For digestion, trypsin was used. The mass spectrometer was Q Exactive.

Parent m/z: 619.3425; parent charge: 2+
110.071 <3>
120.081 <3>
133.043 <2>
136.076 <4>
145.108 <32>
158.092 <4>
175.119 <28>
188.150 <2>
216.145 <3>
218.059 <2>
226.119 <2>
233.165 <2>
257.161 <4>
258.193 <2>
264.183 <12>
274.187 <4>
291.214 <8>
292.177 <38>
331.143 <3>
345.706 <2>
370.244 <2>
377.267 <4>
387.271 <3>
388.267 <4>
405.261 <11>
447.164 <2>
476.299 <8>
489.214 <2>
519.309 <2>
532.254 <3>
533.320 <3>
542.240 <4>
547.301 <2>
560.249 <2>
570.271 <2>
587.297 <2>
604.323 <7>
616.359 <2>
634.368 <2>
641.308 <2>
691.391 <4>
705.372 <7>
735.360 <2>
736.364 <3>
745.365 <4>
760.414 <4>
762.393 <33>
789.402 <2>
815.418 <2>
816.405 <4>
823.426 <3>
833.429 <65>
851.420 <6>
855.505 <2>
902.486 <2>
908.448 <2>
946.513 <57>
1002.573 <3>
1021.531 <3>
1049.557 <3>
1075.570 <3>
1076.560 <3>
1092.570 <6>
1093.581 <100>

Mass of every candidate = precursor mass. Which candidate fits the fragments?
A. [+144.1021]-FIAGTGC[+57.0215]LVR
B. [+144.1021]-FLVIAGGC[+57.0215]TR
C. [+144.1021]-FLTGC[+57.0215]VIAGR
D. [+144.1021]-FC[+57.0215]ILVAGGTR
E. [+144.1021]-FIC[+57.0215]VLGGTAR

A
The b and y ions that match come to 16 for A, 5 for B, 5 for C, 3 for D and 5 for E.

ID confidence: firm
Annotated peaks:
imm. F 120.081
imm. C(cam) 133.043
cleaved tag 145.108
y1-NH3 158.092
y1 175.119
int GC[+57.0215] 218.059
y2-NH3 257.161
a1 264.183
y2 274.187
b1 292.177
int GC[+57.0215]L 331.143
y3-NH3 370.244
a2 377.267
y3 387.271
b2 405.261
b3 476.299
b4 533.320
y4 547.301
y5-NH3 587.297
y5 604.323
b5-H2O 616.359
b5 634.368
b6 691.391
y6 705.372
y7-NH3 745.365
y7 762.393
y8-H2O 815.418
y8-NH3 816.405
a7 823.426
y8 833.429
b7 851.420
y9 946.513